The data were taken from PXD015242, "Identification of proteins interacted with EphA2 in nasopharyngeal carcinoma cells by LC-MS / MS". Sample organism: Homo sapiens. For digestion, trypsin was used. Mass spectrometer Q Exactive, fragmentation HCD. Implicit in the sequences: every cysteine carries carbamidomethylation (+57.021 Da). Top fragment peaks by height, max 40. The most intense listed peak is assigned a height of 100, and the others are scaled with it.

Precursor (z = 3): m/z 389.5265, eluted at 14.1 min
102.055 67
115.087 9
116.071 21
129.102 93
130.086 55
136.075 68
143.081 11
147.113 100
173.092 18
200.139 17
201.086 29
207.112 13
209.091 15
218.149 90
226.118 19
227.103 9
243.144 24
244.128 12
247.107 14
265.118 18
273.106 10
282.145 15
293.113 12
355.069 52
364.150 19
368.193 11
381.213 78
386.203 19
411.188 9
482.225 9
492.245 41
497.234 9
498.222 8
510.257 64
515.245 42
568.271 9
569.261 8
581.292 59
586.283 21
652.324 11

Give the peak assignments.
102.055 -> imm(E); 115.087 -> int(AA-CO); 129.102 -> y1-H2O; 130.086 -> y1-NH3; 136.075 -> imm(Y); 143.081 -> int(AA); 147.113 -> y1; 173.092 -> int(EA-CO); 200.139 -> y2-H2O; 201.086 -> int(EA); 218.149 -> y2; 226.118 -> b2-NH3; 243.144 -> b2; 265.118 -> int(EY-CO); 273.106 -> int(E[Methyl]E); 282.145 -> y5-H2O^2+; 293.113 -> int(EY); 364.150 -> int(AEY); 368.193 -> b3-H2O; 381.213 -> y3; 386.203 -> b3; 492.245 -> y4-H2O; 497.234 -> b4-H2O; 498.222 -> b4-NH3; 510.257 -> y4; 515.245 -> b4; 568.271 -> b5-H2O; 569.261 -> b5-NH3; 581.292 -> y5; 586.283 -> b5; 652.324 -> y6

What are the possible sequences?
NKE[Methyl]EAAEYAK (0.90)

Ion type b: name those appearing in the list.
b2, b3, b4 and b5.

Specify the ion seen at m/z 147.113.
m/z 147.113 is due to y1, that is, the last residue (K), charge 1+.